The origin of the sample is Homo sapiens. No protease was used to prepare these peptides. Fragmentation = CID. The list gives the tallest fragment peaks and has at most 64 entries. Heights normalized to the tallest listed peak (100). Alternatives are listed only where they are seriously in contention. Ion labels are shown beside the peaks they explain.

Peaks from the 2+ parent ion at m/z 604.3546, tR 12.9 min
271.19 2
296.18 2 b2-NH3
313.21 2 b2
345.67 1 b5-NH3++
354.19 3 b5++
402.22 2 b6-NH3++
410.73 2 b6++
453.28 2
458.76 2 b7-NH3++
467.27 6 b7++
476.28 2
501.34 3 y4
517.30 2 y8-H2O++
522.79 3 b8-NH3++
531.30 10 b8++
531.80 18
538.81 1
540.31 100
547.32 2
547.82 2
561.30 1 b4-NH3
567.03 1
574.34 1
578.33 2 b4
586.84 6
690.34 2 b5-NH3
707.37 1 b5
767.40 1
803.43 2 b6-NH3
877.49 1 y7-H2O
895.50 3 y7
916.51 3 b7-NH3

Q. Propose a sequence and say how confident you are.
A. RRHQELLQK
Reliability: very strong, 99%
Lower-ranked matches: none in contention

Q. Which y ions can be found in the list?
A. y4 and y7.

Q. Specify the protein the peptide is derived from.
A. Inner centromere protein (INCENP, Q9NQS7), residues 658 to 666.

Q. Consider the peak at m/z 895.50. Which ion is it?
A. The peak at m/z 895.50 is the ion y7, which here means the last 7 residues (HQELLQK), charge 1+.

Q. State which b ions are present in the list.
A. b2, b4, b5, b6, b7 and b8.